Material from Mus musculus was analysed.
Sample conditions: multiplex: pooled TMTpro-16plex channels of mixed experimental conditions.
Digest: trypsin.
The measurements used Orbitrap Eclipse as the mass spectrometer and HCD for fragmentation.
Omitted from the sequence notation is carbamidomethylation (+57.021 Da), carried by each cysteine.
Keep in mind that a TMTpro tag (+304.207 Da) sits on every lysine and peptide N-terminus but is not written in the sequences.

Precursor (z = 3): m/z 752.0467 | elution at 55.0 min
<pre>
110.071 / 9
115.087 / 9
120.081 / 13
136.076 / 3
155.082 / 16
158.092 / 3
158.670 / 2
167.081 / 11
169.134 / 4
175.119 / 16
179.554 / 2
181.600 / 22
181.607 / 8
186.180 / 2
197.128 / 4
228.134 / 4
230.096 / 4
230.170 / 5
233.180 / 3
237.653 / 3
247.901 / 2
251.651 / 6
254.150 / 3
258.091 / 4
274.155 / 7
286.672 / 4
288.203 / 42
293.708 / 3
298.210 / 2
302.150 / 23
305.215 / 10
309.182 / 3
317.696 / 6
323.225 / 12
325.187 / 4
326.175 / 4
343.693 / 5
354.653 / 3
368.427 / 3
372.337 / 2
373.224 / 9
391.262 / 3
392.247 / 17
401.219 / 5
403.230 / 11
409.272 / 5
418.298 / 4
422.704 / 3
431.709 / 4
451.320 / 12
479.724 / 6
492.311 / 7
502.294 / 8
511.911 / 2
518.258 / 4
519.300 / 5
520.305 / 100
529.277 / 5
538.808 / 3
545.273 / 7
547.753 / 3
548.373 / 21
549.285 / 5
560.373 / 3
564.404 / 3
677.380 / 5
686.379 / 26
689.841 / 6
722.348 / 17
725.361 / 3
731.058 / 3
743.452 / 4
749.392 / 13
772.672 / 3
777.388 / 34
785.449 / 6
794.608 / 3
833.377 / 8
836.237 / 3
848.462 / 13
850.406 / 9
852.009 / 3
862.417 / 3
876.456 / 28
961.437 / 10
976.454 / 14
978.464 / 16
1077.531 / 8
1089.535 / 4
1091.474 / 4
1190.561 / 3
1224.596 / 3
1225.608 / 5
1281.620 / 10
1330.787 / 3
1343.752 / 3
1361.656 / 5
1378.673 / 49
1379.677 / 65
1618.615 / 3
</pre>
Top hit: SQPCVPGFVQQGFDDLR, near certain
Modifications: only the fixed ones; Monoisotopic mass: 2253.1173 Da; Error: +0.4 ppm; Explained intensity: 64%
Matched peaks: 175.119 (y1) | 288.203 (y2) | 403.230 (y3) | 518.258 (y4) | 722.348 (y6) | 850.406 (y7) | 978.464 (y8) | 1077.531 (y9) | 1224.596 (y10) | 1281.620 (y11) | 1378.673 (y12) | 689.841 (y12^2+) | 392.247 (b1) | 520.305 (b2) | 777.388 (b4) | 876.456 (b5) | 158.092 (y1-NH3) | 833.377 (y7-NH3) | 961.437 (y8-NH3) | 1361.656 (y12-NH3) | 502.294 (b2-H2O) | 492.311 (a2) | 749.392 (a4) | 848.462 (a5) | 155.082 (int. PG) | 169.134 (int. VP-CO) | 197.128 (int. VP) | 228.134 (int. VQ) | 230.096 (int. PC-CO) | 254.150 (int. VPG) | 258.091 (int. PC) | 302.150 (int. PGF) | 401.219 (int. VPGF) | 529.277 (int. PGFVQ) | 120.081 (immonium F) | 305.215 (tag ion) | 1225.608 (y10 13C) | 1379.677 (y12 13C)